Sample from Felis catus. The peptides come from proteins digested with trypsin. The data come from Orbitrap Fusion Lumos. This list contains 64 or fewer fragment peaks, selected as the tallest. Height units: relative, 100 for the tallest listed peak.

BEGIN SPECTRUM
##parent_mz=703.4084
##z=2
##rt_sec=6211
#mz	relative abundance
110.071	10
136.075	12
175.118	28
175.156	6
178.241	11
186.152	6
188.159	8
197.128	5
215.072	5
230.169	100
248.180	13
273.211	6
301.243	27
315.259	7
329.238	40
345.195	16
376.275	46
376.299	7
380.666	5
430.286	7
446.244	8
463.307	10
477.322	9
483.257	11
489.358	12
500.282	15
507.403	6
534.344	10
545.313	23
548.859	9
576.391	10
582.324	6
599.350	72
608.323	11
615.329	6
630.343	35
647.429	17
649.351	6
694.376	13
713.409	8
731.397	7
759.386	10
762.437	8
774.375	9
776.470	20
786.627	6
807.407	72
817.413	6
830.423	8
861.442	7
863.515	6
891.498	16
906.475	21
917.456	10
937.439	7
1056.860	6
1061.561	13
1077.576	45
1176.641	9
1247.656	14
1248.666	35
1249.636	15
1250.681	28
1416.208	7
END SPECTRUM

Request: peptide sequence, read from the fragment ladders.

A precursor at m/z 703.4084 with charge 2+ means a neutral mass of 1404.802 Da.

With water plus a proton (19.018) as the starting point, the y ladder from the C-terminus reads:
y1 376.275: +357.257 = K(+229.16)
y2 489.358: +113.083 = L/I
y3 576.391: +87.033 = S
y4 647.429: +71.038 = A
y5 776.470: +129.041 = E
y6 891.498: +115.028 = D
y7 1077.576: +186.078 = W
Taking the last y ion from MH+ leaves 328.23 = V with the terminal +229.16

Starting from a proton (1.007), the b series reads from the N-terminus:
b1 329.238: +328.231 = V with the terminal +229.16
b3 630.343: +301.105 = maybe D + W; order not shown
b4 759.386: +129.043 = E
b5 830.423: +71.037 = A
b6 917.456: +87.033 = S
From: last b ion; to: whole peptide (MH+ - H2O); difference: 470.34 = maybe K(+229.16) + L/I; order not shown

Calculated mass 1404.802 Da; matched peptide [TMT6plex]-VWDEASLK[TMT6plex]. Note that the steps do not separate L from I.

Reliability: near certain
Fragment matches: 230.169 whole tag | 376.275 y1 | 1077.576 y7 | 329.238 b1 | 630.343 b3 | 301.243 a1 | 776.470 y5 | 647.429 y4 | 891.498 y6 | 489.358 y2 | 576.391 y3 | 917.456 b6 | 759.386 b4 | 830.423 b5
Probably mixed in: [TMT6plex]-DTVFDVPVER (2+), giving 175.118 y1 | 446.244 b2 | 500.282 y4 | 545.313 b3 | 599.350 y5 | 807.407 b5 | 861.442 y7 | 906.475 b6 | 1061.561 y9